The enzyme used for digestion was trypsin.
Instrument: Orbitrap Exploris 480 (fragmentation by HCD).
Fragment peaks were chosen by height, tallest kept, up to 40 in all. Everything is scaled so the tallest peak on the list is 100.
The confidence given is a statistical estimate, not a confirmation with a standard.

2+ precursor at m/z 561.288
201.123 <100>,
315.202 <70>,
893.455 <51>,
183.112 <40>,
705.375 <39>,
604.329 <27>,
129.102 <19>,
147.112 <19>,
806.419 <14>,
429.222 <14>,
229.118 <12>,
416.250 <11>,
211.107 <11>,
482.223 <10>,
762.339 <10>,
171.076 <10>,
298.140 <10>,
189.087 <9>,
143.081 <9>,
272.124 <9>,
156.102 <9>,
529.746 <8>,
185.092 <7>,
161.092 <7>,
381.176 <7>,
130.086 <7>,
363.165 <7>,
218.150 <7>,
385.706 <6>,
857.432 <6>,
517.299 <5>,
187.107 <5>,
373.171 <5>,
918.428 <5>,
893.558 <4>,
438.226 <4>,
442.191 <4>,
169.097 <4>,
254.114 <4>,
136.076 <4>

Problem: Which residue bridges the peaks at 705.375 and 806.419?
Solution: Delta = 101.044; match: threonine (T) (residue mass 101.048).

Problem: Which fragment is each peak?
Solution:
y1+	147.112
y2+	218.150
y3+	315.202
y4+	416.250
y5+	517.299
y6+	604.329
y7+	705.375
y8+	806.419
y9+	893.455
b2+	229.118
y1-H2O+	129.102
y1-NH3+	130.086
y9-H2O++	438.226
b2-H2O+	211.107
b3-H2O+	298.140
a2+	201.123
int(ST-CO)	161.092
int(PA)	169.097
int(ST-H2O)	171.076
int(VS)	187.107
int(ST)	189.087

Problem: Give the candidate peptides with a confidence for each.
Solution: EVSTTSTTPAK [very high, 99%]

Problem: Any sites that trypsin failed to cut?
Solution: There are none.

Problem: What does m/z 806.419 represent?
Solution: You are looking at y8+ at m/z 806.419, which corresponds to the last 8 residues (TTSTTPAK), charge 1+.

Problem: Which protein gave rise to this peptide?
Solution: Uncharacterized protein (Mp_1g01130, A0AAF6AK76), residues 1477 to 1487 (shared; other genes: 1).